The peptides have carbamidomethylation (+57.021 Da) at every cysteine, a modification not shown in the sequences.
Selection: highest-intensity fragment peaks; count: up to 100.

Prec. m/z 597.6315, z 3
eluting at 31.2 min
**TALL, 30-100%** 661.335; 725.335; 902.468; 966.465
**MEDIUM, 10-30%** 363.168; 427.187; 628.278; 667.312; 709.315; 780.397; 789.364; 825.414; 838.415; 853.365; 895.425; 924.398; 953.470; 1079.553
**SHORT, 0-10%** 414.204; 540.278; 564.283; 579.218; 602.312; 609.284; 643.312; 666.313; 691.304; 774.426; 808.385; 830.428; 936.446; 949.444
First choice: IADNPTNVQLPGM(+15.99)YNK [0.80]; alternatively IADNPTNVQLP(+15.99)GMYNK [0.10]
The peaks do not settle the modification site.
Matched peaks for the first candidate:
- y6 2+, 363.168
- b4, 414.204
- PTNVQ internal, 540.278
- y5-CH4SO, 564.283
- y5, 628.278
- y6-CH4SO, 661.335
- b7-NH3, 709.315
- y6, 725.335
- b8-NH3, 808.385
- b8, 825.414
- y7, 838.415
- b9-NH3, 936.446
- y8-NH3, 949.444
- b9, 953.470
- y8, 966.465

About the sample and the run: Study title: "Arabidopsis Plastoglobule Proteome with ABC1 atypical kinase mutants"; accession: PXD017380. The sample derives from Arabidopsis thaliana. Experimental condition: strain: Col-0; time: 2.5 weeks growth; medium: soil, 16 hour photoperiod. Cleavage enzyme: trypsin. MS/MS acquired on Q Exactive.